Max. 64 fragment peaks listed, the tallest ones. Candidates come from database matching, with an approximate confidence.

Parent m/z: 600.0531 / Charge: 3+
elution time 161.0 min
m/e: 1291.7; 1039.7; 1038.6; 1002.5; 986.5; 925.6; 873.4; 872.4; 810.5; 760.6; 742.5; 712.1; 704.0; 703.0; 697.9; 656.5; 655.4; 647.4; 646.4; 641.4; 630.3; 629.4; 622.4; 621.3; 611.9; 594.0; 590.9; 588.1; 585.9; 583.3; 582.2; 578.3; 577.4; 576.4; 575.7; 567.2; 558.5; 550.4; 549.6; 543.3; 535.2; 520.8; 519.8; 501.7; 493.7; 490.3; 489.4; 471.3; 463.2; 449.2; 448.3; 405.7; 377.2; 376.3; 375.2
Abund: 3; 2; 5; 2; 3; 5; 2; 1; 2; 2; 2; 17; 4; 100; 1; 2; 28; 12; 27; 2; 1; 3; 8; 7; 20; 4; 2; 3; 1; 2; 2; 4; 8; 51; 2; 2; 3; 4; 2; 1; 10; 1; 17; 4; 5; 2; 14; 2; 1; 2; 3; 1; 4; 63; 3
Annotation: 703.0 = b(12)-H2O^2+, 376.3 = y(1), 576.4 = y(3), 655.4 = b(11)^2+, 646.4 = b(11)-H2O^2+, 611.9 = b(10)^2+, 519.8 = b(8)^2+, 712.1 = b(12)^2+, 489.4 = y(2), 647.4 = y(4), 577.4 = y(3) isotope, 622.4 = b(4)-H2O, 1038.6 = b(8), 925.6 = b(7), 377.2 = y(1) isotope, 594.0 = parent-H2O^3+, 629.4 = y(4)-H2O, 1291.7 = b(11)-H2O, 873.4 = y(6), 490.3 = y(2) isotope, 810.5 = b(6), 1039.7 = b(8) isotope, 630.3 = y(4)-H2O isotope
Potential peptides:
* [TMT6plex]-PSLLGLDLLASLK[TMT6plex] (high, 99%)
Molecular formula: C78[13C]8H150N16[15N]2O22
Calculated monoisotopic mass: 1797.1381 Da
Precursor mass error: -0.4 ppm
Share of listed intensity explained: 83%
Bond coverage: 7 of 12
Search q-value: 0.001
From protein: Pre-mRNA-splicing factor ATP-dependent RNA helicase PRP16 (DHX38, Q92620)
Taxon: Homo sapiens
Neutral mass: 1797.137 Da
Order taken from the database: P1-L6

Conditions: Sampled organism(s): Homo sapiens. The sample: fraction: 18. Digestion enzyme: trypsin. Fragment spectra were generated by CID and measured on Orbitrap Fusion Lumos. Low-resolution MS/MS; allow 0.5 m/z on fragment masses.